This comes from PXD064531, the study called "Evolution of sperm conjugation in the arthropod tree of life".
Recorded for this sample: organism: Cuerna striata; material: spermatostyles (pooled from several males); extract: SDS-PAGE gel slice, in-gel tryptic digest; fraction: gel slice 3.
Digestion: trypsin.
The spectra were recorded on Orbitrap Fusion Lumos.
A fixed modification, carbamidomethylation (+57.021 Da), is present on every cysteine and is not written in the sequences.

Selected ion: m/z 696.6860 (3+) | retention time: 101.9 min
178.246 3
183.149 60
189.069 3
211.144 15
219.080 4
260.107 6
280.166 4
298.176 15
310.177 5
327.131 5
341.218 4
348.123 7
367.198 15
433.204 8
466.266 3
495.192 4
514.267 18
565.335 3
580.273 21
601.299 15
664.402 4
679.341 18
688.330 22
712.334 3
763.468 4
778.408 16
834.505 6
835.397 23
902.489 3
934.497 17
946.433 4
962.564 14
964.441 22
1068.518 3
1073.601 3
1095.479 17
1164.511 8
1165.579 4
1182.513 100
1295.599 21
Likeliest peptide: GMALNLEPDNVGVVVFGNDK
How sure: 90%
Molecular formula: C91H146N24O30S; Precursor mass error: +0.2 ppm; Backbone bonds with an ion: 7 of 19; Stretches of unproven order: G1-M2, L4-V11, G12-V13, G17-K20
Peaks accounted for:
178.246 3 ?
183.149 60 ?
189.069 3 b2
211.144 15 ?
219.080 4 ?
260.107 6 b3
280.166 4 ?
298.176 15 ?
310.177 5 ?
327.131 5 ?
341.218 4 ?
348.123 7 ?
367.198 15 ?
433.204 8 y4
466.266 3 ?
495.192 4 ?
514.267 18 ?
565.335 3 ?
580.273 21 y5
601.299 15 ?
664.402 4 ?
679.341 18 y6
688.330 22 ?
712.334 3 b7-NH3
763.468 4 ?
778.408 16 y7
834.505 6 ?
835.397 23 ?
902.489 3 ?
934.497 17 y9
946.433 4 ?
962.564 14 ?
964.441 22 ?
1068.518 3 ?
1073.601 3 ?
1095.479 17 ?
1164.511 8 ?
1165.579 4 ?
1182.513 100 ?
1295.599 21 ?